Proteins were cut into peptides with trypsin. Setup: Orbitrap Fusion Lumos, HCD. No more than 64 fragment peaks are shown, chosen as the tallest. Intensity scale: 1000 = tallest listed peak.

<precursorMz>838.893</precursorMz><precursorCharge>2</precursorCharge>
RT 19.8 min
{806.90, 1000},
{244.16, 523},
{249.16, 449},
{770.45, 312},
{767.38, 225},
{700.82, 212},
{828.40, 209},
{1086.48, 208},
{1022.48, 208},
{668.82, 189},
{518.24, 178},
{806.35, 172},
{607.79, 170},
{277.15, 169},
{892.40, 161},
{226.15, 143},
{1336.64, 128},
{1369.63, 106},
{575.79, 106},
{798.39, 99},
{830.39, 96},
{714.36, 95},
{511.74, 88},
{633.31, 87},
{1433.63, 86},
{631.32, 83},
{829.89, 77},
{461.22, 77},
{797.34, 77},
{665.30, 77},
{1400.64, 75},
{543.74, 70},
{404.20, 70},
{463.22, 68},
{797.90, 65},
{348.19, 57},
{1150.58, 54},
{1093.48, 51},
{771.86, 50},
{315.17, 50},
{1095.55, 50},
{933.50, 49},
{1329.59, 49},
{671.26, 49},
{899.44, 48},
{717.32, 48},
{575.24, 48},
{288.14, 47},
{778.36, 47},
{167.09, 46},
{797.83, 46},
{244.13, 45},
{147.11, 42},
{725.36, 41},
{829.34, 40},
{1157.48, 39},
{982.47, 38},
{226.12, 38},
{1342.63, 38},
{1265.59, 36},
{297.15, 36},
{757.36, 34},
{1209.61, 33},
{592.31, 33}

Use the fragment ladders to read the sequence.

With m/z 838.893 and charge 2+, the precursor has a neutral mass of 1675.771 Da.

y ladder as read from the C-terminus, with water plus a proton (19.018) as the base:
y1 147.11: +128.09 = K
y2 244.16: +97.05 = P
y3 404.20: +160.04 = C(+57.02)
y4 461.22: +57.02 = G
y5 518.24: +57.02 = G
y6 631.32: +113.08 = L/I
y7 778.36: +147.04 = M(+15.99)
y8 892.40: +114.04 = N
y9 1086.48: +194.08 = H(+57.02)
y11 1329.59: +243.11 = a gap that fits D + K, or G + W (order open)
y12 1400.64: +71.05 = A
From: last y ion; to: whole peptide (MH+); difference: 276.14 = a gap that fits L/I + Y (order open)

b series (read from the N-terminus; start 1.007, a proton):
b2 277.15: +276.14 = a gap that fits L/I + Y (order open)
b3 348.19: +71.04 = A
b4 463.22: +115.03 = D
b? 899.44: +436.22 = an unassigned stretch
b? 1433.63: +534.19 = an unassigned stretch
Remainder from the last b ion to MH+ minus water: 225.14 = a gap that fits K + P (order open)

From b 463.22, y 1086.48 and the neutral mass: 128.09 = K

So far the sequence reads <276.14>ADKH[+57.0215]NM[+15.9949]LGGC[+57.0215]PK, with masses in place of the unread parts. Each L may be isoleucine.

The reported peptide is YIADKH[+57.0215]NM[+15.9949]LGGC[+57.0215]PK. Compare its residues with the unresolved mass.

The gap of 276.14 is YI, calculated 276.147.
The whole peptide comes to 1675.781 Da, against 1675.771 measured.

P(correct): 0.90
Ions assigned:
m/z 147.11: y1
m/z 226.15: y2-H2O
m/z 244.13: internal DK
m/z 244.16: y2
m/z 249.16: a2
m/z 277.15: b2
m/z 315.17: internal ADK
m/z 348.19: b3
m/z 404.20: y3
m/z 461.22: y4
m/z 463.22: b4
m/z 511.74: y9-CH4SO++
m/z 518.24: y5
m/z 543.74: y9++
m/z 575.79: y10-CH4SO++
m/z 607.79: y10++
m/z 631.32: y6
m/z 633.31: y11-CH4SO++
m/z 665.30: y11++
m/z 668.82: y12-CH4SO++
m/z 700.82: y12++
m/z 714.36: y7-CH4SO
m/z 717.32: b12++
m/z 725.36: y13-CH4SO++
m/z 757.36: y13++
m/z 767.38: b6-H2O
m/z 778.36: y7
m/z 806.90: precursor-CH4SO++
m/z 828.40: y8-CH4SO
m/z 829.89: precursor-H2O++
m/z 830.39: precursor-NH3++
m/z 892.40: y8
m/z 899.44: b7
m/z 982.47: b8-CH4SO
m/z 1022.48: y9-CH4SO
m/z 1086.48: y9
m/z 1095.55: b9-CH4SO
m/z 1150.58: y10-CH4SO
m/z 1329.59: y11
m/z 1336.64: y12-CH4SO
m/z 1369.63: b12-CH4SO
m/z 1400.64: y12
m/z 1433.63: b12